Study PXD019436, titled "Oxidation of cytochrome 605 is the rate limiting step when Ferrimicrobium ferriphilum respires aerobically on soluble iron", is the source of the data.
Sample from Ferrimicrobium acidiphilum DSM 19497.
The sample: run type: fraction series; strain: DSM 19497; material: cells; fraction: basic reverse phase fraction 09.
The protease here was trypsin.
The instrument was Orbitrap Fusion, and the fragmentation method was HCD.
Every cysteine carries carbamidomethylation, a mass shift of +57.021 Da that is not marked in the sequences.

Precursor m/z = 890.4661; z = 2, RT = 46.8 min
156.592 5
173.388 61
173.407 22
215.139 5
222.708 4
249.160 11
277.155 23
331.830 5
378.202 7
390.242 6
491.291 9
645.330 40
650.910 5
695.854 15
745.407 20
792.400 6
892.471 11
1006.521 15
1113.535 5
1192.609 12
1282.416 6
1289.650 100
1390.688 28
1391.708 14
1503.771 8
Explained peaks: y11 1289.650, y11++ 645.330, y12 1390.688, b2 277.155, y7 745.407, y12++ 695.854, y9 1006.521, y10 1192.609, y8 892.471, a2 249.160, b4 491.291, y13 1503.771, b3 390.242, internal IT 215.139
Suggested sequence: YLITPWNFPLAMGTR
Match probability: 99%
Next best: nothing close
Modifications: none
Chemical formula: C85H126N20O20S
Calculated monoisotopic mass: 1778.9178 Da
Matched intensity: 68%
Backbone bonds with an ion: 7 of 14
Protein: Succinate-semialdehyde dehydrogenase [NADP(+)] GabD (gabD2, A0A0D8FTL2)
Residues: 156-170
Observed mass: 1778.918 Da
Order taken from the database: Y1-L2, P9-R15